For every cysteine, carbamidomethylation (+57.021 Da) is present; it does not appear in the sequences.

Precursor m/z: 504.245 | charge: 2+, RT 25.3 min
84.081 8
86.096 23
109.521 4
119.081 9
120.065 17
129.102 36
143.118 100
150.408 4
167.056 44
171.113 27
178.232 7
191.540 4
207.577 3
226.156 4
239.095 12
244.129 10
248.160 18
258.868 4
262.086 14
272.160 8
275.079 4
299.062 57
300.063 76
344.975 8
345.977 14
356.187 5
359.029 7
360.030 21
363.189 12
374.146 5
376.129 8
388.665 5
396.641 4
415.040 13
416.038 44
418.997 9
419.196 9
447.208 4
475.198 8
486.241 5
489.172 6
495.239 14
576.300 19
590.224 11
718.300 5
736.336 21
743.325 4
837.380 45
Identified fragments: 143.118 [a2] | 837.380 [y7] | 171.113 [b2] | 86.096 [immonium L/I] | 736.336 [y6] | 576.300 [y5] | 248.160 [y2] | 120.065 [y1] | 495.239 [p-H2O++] | 363.189 [y3] | 419.196 [y7++] | 376.129 [int. TCN] | 475.198 [int. TCNV] | 272.160 [b3] | 84.081 [immonium K-NH3]
Shortlist:
- GLTCNVDKT	0.99
Share of listed intensity explained: 42%; Cleavages seen: 6 of 8; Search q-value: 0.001; Source protein: Colipase (CLPS, A0JNQ7); Species: Bos taurus

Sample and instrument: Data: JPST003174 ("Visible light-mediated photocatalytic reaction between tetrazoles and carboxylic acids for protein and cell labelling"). Proteolytic enzyme: trypsin. MS2 fragmentation method: HCD.